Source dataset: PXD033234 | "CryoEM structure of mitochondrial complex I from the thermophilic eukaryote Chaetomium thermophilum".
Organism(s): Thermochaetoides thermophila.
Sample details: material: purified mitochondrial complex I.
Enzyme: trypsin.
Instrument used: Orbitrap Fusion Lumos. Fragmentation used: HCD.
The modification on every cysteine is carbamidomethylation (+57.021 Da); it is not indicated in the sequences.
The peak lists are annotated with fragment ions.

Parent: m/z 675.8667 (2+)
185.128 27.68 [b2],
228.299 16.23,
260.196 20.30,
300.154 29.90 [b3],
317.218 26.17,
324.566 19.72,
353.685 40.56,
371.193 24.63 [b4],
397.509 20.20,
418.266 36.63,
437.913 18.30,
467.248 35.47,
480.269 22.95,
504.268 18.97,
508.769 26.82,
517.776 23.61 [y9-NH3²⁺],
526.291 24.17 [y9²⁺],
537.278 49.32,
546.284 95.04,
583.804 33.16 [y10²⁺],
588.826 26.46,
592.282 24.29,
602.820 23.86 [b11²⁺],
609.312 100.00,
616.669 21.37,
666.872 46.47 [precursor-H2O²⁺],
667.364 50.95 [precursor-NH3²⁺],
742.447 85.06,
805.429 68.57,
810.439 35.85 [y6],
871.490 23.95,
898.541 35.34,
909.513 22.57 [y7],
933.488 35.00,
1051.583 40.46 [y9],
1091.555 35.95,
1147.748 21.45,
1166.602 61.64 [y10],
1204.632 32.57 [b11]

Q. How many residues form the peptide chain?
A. 12 residues.

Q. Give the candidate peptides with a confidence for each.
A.
1. AIDAAVKEYKDK, probability 0.99
Probable co-eluting peptide: RSVHEPVQTGLK (2+), giving 260.196 = y2; 317.218 = y3; 418.266 = y4; 480.269 = b4; 609.312 = b5; 742.447 = y7; 805.429 = b7; 871.490 = y8; 933.488 = b8; 1091.555 = b10